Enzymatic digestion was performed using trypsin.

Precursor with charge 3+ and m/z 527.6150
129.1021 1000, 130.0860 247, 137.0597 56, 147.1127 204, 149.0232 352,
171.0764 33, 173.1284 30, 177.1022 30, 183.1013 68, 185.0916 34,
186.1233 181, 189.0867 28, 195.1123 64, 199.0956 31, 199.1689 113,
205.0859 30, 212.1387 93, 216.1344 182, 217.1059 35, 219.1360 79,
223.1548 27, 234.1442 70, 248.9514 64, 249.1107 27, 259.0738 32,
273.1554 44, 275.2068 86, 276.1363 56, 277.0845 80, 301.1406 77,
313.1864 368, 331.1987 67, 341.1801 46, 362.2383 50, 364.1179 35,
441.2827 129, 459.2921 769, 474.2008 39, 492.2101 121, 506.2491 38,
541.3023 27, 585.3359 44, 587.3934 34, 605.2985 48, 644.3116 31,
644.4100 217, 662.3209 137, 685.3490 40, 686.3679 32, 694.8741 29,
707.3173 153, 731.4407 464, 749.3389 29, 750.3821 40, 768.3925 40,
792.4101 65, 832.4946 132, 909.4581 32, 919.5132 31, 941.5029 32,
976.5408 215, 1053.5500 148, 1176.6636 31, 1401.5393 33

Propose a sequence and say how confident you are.
KM[+15.9949]ESLGSTSGKPSKK - 99%

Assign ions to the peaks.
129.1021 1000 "y1-H2O", 130.0860 247 "y1-NH3", 137.0597 56 "?", 147.1127 204 "y1", 149.0232 352 "?",
171.0764 33 "int ST-H2O", 173.1284 30 "?", 177.1022 30 "?", 183.1013 68 "?", 185.0916 34 "int PS",
186.1233 181 "int GK", 189.0867 28 "int ST", 195.1123 64 "?", 199.0956 31 "?", 199.1689 113 "?",
205.0859 30 "?", 212.1387 93 "b2-CH4SO", 216.1344 182 "int SK", 217.1059 35 "?", 219.1360 79 "?",
223.1548 27 "?", 234.1442 70 "?", 248.9514 64 "?", 249.1107 27 "?", 259.0738 32 "int M[+15.9949]E-H2O",
273.1554 44 "int SGK", 275.2068 86 "y2", 276.1363 56 "b2", 277.0845 80 "int M[+15.9949]E", 301.1406 77 "?",
313.1864 368 "int KPS", 331.1987 67 "?", 341.1801 46 "b3-CH4SO", 362.2383 50 "y3", 364.1179 35 "int M[+15.9949]ES",
441.2827 129 "y4-H2O", 459.2921 769 "y4", 474.2008 39 "b4-H2O", 492.2101 121 "b4", 506.2491 38 "?",
541.3023 27 "?", 585.3359 44 "?", 587.3934 34 "y5", 605.2985 48 "b5", 644.3116 31 "b6-H2O",
644.4100 217 "y6", 662.3209 137 "b6", 685.3490 40 "b7-CH4SO", 686.3679 32 "?", 694.8741 29 "?",
707.3173 153 "?", 731.4407 464 "y7", 749.3389 29 "b7", 750.3821 40 "?", 768.3925 40 "?",
792.4101 65 "?", 832.4946 132 "y8", 909.4581 32 "?", 919.5132 31 "y9", 941.5029 32 "?",
976.5408 215 "y10", 1053.5500 148 "?", 1176.6636 31 "y12", 1401.5393 33 "?"